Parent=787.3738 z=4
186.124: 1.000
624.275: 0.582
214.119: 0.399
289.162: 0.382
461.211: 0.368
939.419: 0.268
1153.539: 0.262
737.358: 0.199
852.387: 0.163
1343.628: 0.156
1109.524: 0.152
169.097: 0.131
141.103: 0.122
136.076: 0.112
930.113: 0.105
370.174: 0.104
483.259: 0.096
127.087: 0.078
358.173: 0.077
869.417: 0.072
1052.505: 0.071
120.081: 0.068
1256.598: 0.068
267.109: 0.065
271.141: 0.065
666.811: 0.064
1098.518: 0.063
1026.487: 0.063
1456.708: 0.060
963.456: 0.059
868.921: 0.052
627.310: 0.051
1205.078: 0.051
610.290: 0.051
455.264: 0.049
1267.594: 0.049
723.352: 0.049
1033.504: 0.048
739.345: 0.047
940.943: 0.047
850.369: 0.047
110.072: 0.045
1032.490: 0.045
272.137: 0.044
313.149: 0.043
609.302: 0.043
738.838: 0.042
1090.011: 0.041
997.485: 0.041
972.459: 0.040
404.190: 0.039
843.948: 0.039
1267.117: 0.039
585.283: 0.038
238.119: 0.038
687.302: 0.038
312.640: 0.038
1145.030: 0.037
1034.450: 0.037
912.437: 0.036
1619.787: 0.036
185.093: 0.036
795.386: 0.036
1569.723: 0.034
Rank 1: NVGSPSAN[Deamidated]IPEHWHYISFGLSDLYGDNR
Certainty: 90%
Could also be: NVGSPSANIPEHWHYISFGLSDLYGDNR at M+1, 10%
Precursor error: +4.2 ppm
Share of listed intensity explained: 71%
Protein match: Suppressor of fused homolog (SUFU, Q9UMX1)
Location: 76-103
Protein's organism: Homo sapiens
Peak identities for the leading candidate:
186.124: 1.000 (a2)
624.275: 0.582 (y5)
214.119: 0.399 (b2)
289.162: 0.382 (y2)
461.211: 0.368 (y4)
939.419: 0.268 (y8)
1153.539: 0.262 (y19²⁺)
737.358: 0.199 (y6)
852.387: 0.163 (y7)
1343.628: 0.156 (y12)
1109.524: 0.152 (y10)
169.097: 0.131 (unassigned)
141.103: 0.122 (unassigned)
136.076: 0.112 (imm(Y))
930.113: 0.105 (unassigned)
370.174: 0.104 (unassigned)
483.259: 0.096 (unassigned)
127.087: 0.078 (unassigned)
358.173: 0.077 (b4)
869.417: 0.072 (unassigned)
1052.505: 0.071 (y9)
120.081: 0.068 (imm(F))
1256.598: 0.068 (y11)
267.109: 0.065 (int. EH)
271.141: 0.065 (b3)
666.811: 0.064 (unassigned)
1098.518: 0.063 (unassigned)
1026.487: 0.063 (unassigned)
1456.708: 0.060 (y13)
963.456: 0.059 (unassigned)
868.921: 0.052 (unassigned)
627.310: 0.051 (unassigned)
1205.078: 0.051 (unassigned)
610.290: 0.051 (unassigned)
455.264: 0.049 (unassigned)
1267.594: 0.049 (y21²⁺)
723.352: 0.049 (unassigned)
1033.504: 0.048 (unassigned)
739.345: 0.047 (unassigned)
940.943: 0.047 (unassigned)
850.369: 0.047 (int. PEHWHY)
110.072: 0.045 (imm(H))
1032.490: 0.045 (unassigned)
272.137: 0.044 (y2-NH3)
313.149: 0.043 (unassigned)
609.302: 0.043 (unassigned)
738.838: 0.042 (unassigned)
1090.011: 0.041 (unassigned)
997.485: 0.041 (unassigned)
972.459: 0.040 (unassigned)
404.190: 0.039 (y3)
843.948: 0.039 (unassigned)
1267.117: 0.039 (unassigned)
585.283: 0.038 (unassigned)
238.119: 0.038 (unassigned)
687.302: 0.038 (int. PEHWH)
312.640: 0.038 (y5²⁺)
1145.030: 0.037 (y19-NH3²⁺)
1034.450: 0.037 (unassigned)
912.437: 0.036 (unassigned)
1619.787: 0.036 (y14)
185.093: 0.036 (int. SP)
795.386: 0.036 (unassigned)
1569.723: 0.034 (unassigned)

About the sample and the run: The analysed material came from Homo sapiens. Peptides were generated by digestion with trypsin. Acquired with HCD fragmentation.